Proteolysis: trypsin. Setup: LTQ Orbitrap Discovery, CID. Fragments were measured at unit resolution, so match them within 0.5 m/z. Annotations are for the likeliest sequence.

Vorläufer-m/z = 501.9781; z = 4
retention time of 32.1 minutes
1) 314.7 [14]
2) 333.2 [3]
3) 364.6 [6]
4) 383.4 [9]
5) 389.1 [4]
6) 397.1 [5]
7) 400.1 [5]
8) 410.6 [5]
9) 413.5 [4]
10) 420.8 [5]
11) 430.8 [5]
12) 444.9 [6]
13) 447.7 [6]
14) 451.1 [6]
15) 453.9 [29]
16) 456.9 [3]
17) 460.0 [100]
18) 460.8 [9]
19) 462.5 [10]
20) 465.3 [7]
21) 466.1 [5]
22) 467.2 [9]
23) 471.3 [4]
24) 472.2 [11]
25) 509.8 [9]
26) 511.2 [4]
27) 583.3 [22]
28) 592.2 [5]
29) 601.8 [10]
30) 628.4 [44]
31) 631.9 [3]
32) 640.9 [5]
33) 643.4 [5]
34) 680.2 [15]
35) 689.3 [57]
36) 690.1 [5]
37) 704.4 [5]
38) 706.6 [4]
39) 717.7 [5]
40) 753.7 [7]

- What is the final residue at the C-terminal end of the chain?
  Lysine, K.

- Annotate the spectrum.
  509.8 (y9 2+); 583.3 (y10 2+); 640.9 (y11 2+); 689.3 (y12 2+); 460.0 (y12 3+); 400.1 (b4); 628.4 (b6); 314.7 (b6 2+); 601.8 (b12 2+); 680.2 (y12-H2O 2+)

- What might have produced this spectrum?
  DGKVVEPDM(+15.99)SAGFC(+57.02)PDHK
Confidence: confident, 99%

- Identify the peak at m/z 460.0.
  Identity of m/z 460.0: y12 3+ - the last 12 residues (PDMSAGFCPDHK), charge 3+.

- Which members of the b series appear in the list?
  b4, b6 and b12.

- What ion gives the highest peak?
  The peak at m/z 460.0 is the ion y12 3+, which here means the last 12 residues (PDMSAGFCPDHK), charge 3+.

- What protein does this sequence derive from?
  Ryanodine receptor 2 (Ryr2, E9Q401), residues 2447 to 2464.